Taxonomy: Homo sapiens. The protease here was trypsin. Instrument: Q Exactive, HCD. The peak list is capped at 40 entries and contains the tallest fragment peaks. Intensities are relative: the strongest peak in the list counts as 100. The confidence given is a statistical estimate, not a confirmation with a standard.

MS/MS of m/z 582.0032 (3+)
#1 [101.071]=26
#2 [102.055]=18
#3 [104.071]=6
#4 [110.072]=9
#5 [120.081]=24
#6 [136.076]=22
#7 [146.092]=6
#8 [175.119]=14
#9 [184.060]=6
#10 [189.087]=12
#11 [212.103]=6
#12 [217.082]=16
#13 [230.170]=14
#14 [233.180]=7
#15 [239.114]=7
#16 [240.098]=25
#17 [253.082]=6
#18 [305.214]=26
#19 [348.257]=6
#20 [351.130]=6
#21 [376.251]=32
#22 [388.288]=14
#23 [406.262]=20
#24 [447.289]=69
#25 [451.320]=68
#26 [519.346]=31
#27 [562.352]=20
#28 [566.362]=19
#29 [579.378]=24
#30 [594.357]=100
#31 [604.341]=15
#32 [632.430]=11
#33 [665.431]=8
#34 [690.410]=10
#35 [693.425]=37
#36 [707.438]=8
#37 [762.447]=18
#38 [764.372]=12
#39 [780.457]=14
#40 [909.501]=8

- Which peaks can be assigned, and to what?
  451.320 (y1 +K(tmtpro)), 579.378 (y2 +Q), 707.438 (y3 +Q), 376.251 (b1 +(tmtpro)-A), 447.289 (b2 +A), 594.357 (b3 +F), 693.425 (b4 +V), 780.457 (b5 +S), 909.501 (b6 +E), 562.352 (y2-NH3), 690.410 (y3-NH3), 762.447 (b5-H2O), 348.257 (a1), 566.362 (a3), 665.431 (a4), 189.087 (SE-CO internal), 217.082 (SE internal), 101.071 (imm(Q)), 102.055 (imm(E)), 120.081 (imm(F)), 305.214 (whole tag)

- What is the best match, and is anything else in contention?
    (tmtpro)-AAFVSEQQQK(tmtpro) | 99%

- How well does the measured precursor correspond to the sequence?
  theoretical_mz=582.0010; error=+3.7 ppm.

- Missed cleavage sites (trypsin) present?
  Zero missed sites.